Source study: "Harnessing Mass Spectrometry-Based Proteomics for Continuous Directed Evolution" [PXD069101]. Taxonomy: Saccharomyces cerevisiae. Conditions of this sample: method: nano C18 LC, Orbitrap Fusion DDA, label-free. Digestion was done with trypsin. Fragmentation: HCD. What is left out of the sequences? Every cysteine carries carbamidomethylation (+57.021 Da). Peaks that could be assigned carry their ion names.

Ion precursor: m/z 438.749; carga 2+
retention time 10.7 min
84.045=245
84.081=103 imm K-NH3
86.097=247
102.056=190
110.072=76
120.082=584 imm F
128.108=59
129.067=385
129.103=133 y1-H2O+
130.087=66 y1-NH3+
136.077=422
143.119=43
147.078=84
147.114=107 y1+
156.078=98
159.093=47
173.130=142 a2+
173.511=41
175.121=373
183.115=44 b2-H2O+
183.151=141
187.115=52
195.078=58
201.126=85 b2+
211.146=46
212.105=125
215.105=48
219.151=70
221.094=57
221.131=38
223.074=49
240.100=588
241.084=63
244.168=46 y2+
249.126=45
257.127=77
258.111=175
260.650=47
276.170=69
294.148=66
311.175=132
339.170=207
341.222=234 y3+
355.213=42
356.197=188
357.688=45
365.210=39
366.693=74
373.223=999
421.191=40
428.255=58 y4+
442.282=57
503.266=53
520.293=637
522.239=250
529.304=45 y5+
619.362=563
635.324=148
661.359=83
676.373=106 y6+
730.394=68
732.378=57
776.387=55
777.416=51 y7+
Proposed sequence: VTFTSPPK
Match confidence: confident
Other candidates: n/a
Formula: C41H65N9O12; Matched intensity: 19%; Bonds covered: 7 of 7; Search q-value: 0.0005; Protein: Ribosome-interacting GTPase 2 (RBG2, P53295); Location: 190-197